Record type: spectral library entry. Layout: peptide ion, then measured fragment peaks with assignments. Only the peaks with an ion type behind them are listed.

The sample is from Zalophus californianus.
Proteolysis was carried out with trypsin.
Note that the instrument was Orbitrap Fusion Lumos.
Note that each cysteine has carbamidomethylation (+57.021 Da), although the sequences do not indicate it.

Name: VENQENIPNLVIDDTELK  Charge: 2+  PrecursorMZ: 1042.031
201.124 5 [a2], 212.103 7 [int(PN)], 226.083 7 [int(EN-H2O)]
228.135 3 [int(NI)], 229.119 8 [b2], 240.098 3 [int(QE-H2O)]
243.109 12 [int(NQ)], 244.093 5 [int(EN)], 258.109 6 [int(QE)]
260.198 7 [y2], 325.188 14 [int(NIP)], 343.162 5 [b3]
354.142 6 [int(ENQ-H2O)], 357.178 3 [int(ENI)], 372.153 12 [int(ENQ)]
424.257 14 [int(PNLV)], 454.195 2 [b4-NH3], 461.155 3 [int(DDTE)]
471.222 6 [b4], 486.198 7 [int(NQEN)], 490.289 8 [y4]
501.197 3 [int(ENQE)], 537.342 7 [int(PNLVI)], 582.255 5 [b5-H2O]
583.243 3 [b5-NH3], 600.267 8 [b5], 605.317 12 [y5]
652.369 4 [int(PNLVID)], 697.285 6 [b6-NH3], 714.309 7 [b6]
720.344 20 [y6], 810.367 5 [b7-NH3], 827.393 7 [b7]
833.429 21 [y7], 932.497 9 [y8], 1045.580 6 [y9]
1159.620 5 [y10], 1238.667 6 [y11-H2O], 1256.678 100 [y11]
1369.763 6 [y12], 1483.806 7 [y13], 1612.851 3 [y14]
Reliability: 0.99

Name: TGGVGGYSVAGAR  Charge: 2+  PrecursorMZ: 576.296
129.103 25 [int(GV-CO)], 131.082 3 [a2], 136.076 32 [imm(Y)]
157.098 3 [int(GV)], 159.077 13 [b2], 175.120 10 [y1]
198.088 3 [b3-H2O], 214.120 2 [int(GGV)], 216.099 40 [b3]
246.157 5 [y2], 251.104 2 [int(YS)], 258.146 3 [int(SVA)]
287.173 20 [a4], 303.179 4 [y3], 315.168 3 [b4]
354.178 3 [b5-H2O], 357.189 3 [y4-NH3], 374.218 7 [y4]
411.199 4 [b6-H2O], 473.285 5 [y5], 560.319 19 [y6]
567.294 3 [parent-H2O 2+], 567.799 3 [parent-H2O 2+ M+1], 723.382 11 [y7]
780.403 22 [y8], 819.410 2 [y9-H2O], 820.405 3 [y9-NH3]
837.425 100 [y9], 993.514 7 [y11], 1050.533 3 [y12]
1051.530 3 [y12 M+1]
Reliability: 0.99

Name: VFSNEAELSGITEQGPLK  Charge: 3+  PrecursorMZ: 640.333
155.082 3 [int(GP)], 201.088 3 [int(EA)], 201.125 8 [int(LS)]
202.083 5 [int(SN)], 203.103 6 [int(TE-CO)], 215.140 4 [int(IT)]
216.099 4 [int(NE-CO)], 219.150 27 [a2], 231.098 6 [int(TE)]
244.094 5 [int(NE)], 247.145 10 [b2], 268.167 3 [int(GPL)]
315.131 4 [int(NEA)], 331.127 9 [int(SNE)], 357.251 15 [y3]
386.716 3 [y7 2+], 402.164 7 [int(SNEA)], 414.273 32 [y4]
444.177 3 [int(NEAE)], 478.195 5 [int(FSNE)], 525.307 16 [y5-NH3]
542.332 18 [y5], 560.240 3 [b5-NH3], 577.264 10 [b5]
648.302 5 [b6], 653.364 6 [y6-H2O], 671.374 23 [y6]
754.413 4 [y7-H2O], 755.401 4 [y7-NH3], 759.335 5 [b7-H2O]
760.324 9 [b7-NH3], 772.423 100 [y7], 777.344 17 [b7]
873.408 3 [b8-NH3], 885.506 12 [y8], 890.428 3 [b8]
942.527 38 [y9], 1011.550 6 [y10-H2O], 1016.477 5 [b10-H2O]
1017.464 3 [b10-NH3], 1029.560 34 [y10], 1034.482 5 [b10]
1142.644 6 [y11], 1253.676 3 [y12-H2O], 1271.680 3 [y12]
Reliability: 0.99

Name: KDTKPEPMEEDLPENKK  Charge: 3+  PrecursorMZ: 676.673
201.105 7 [int(PM-CO)], 226.118 15 [b2-H2O], 227.102 22 [b2-NH3]
229.100 7 [int(PM)], 230.151 6 [int(TK)], 243.146 9 [int(NK)]
244.128 9 [b2], 245.076 4 [int(ED)], 275.208 4 [y2]
308.177 13 [y5 2+], 341.145 8 [int(PEN)], 341.187 5 [b6-H2O 2+]
345.175 6 [b3], 358.143 8 [int(EPM)], 364.722 8 [y6 2+]
389.250 15 [y3], 464.234 6 [b8 2+], 469.239 14 [int(PENK)]
473.272 14 [b4], 487.186 6 [int(EPME)], 519.745 6 [b9-H2O 2+]
520.245 6 [b9-NH3 2+], 528.757 6 [b9 2+], 551.269 5 [y9 2+]
597.336 6 [y5-H2O], 598.322 11 [y5-NH3], 602.212 10 [int(PMEED)]
615.345 100 [y5], 642.284 13 [b11-NH3 2+], 650.791 23 [b11 2+]
656.304 6 [y11-H2O 2+], 665.318 25 [y11 2+], 670.990 11 [parent-NH3 3+]
699.358 19 [b6], 728.426 24 [y6], 778.373 6 [y13 2+]
843.453 18 [y7], 910.434 5 [b8-NH3], 927.454 5 [b8]
950.456 5 [y16 2+], 955.489 6 [y8-NH3], 972.494 22 [y8]
1056.500 6 [b9], 1084.522 7 [y9-NH3], 1101.540 23 [y9]
1232.591 6 [y10], 1300.569 8 [b11], 1301.568 8 [b11 M+1]
1329.638 12 [y11], 1330.635 15 [y11 M+1], 1413.652 5 [b12]
1555.720 7 [y13], 1556.728 8 [y13 M+1]
Reliability: 0.99